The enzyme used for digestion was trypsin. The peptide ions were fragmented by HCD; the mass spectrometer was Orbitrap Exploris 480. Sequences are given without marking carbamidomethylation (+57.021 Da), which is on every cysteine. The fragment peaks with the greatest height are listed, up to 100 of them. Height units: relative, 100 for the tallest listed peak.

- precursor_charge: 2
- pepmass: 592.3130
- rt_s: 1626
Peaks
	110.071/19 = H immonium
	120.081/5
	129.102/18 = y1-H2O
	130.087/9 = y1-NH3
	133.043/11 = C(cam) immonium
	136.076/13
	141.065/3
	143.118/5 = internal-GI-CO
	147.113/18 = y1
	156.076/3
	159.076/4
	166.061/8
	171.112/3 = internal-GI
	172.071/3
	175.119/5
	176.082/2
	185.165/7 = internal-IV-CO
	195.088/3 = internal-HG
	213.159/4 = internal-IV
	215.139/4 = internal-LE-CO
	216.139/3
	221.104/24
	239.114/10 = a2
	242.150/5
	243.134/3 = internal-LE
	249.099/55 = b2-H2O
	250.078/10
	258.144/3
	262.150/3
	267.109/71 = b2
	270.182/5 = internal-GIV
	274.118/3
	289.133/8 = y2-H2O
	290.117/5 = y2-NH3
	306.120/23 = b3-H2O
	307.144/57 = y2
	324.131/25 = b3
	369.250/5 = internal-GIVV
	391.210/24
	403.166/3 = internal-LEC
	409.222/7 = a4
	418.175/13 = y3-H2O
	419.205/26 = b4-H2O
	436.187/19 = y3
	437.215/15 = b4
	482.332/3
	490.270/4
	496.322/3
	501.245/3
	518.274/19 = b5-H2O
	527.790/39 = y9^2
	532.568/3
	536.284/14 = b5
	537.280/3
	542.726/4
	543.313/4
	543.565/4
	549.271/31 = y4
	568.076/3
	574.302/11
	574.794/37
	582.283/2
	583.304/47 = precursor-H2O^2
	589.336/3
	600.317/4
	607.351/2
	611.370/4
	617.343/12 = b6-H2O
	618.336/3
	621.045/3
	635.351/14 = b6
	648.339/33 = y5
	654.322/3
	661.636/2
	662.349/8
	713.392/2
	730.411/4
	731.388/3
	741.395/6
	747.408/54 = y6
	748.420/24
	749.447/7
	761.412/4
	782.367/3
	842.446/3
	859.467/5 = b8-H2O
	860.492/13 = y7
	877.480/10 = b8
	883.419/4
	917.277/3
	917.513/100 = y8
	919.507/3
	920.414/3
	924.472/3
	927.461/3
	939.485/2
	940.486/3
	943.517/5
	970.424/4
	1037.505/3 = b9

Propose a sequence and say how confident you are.
EHGIVVLECK
How sure: confident

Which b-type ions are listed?
b2, b3, b4, b5, b6, b8 and b9.

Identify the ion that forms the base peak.
The signal at m/z 917.513 is annotated y8: the last 8 residues (GIVVLECK), charge 1+.

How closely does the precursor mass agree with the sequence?
theoretical_mz=592.3106; error=+4.0 ppm.